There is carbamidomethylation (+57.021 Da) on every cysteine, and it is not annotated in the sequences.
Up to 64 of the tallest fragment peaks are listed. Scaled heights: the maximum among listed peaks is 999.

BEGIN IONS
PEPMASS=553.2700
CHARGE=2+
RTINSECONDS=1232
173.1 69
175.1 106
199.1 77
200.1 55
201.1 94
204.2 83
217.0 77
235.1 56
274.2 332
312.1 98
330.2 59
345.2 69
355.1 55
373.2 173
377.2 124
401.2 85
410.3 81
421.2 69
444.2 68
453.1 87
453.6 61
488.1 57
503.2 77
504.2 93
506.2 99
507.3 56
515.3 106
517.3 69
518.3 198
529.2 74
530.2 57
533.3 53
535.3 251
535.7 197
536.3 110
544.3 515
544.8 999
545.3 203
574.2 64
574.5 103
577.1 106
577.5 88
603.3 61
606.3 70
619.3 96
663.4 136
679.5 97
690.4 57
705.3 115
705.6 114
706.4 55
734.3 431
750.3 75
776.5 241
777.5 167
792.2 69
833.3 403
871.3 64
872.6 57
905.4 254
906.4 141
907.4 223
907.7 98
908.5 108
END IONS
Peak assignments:
  377.2 y3 +TEK
  506.2 y4 +E
  577.1 y5 +A
  705.3 y6 +Q
  776.5 y7 +A
  905.4 y8 +E
  201.1 b2 +LS
  330.2 b3 +E
  401.2 b4 +A
  529.2 b5 +Q
  312.1 b3-H2O
  173.1 a2
  373.2 a4
  544.8 parent-H2O 2+
  906.4 y8 M+1
Ranked matches: {"LSEAQAETEK": "secure, 99%"}
Modified residues: none | Calculated mass: 1104.5299 Da | Cleavages seen: 6 of 9 | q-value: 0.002 | Neutral mass: 1104.525 Da | Order not shown by the fragments: L1-S2, T8-K10

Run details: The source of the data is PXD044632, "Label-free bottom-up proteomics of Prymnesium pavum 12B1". Organism(s): Prymnesium parvum. Conditions of this sample: strain: 12B1; material: lyophilized cell pellet; extract: tryptic peptides (urea/SDS lysate). enzyme=trypsin. Instrument and fragmentation method: Orbitrap Fusion, CID. Fragment m/z values are accurate only to about 0.5.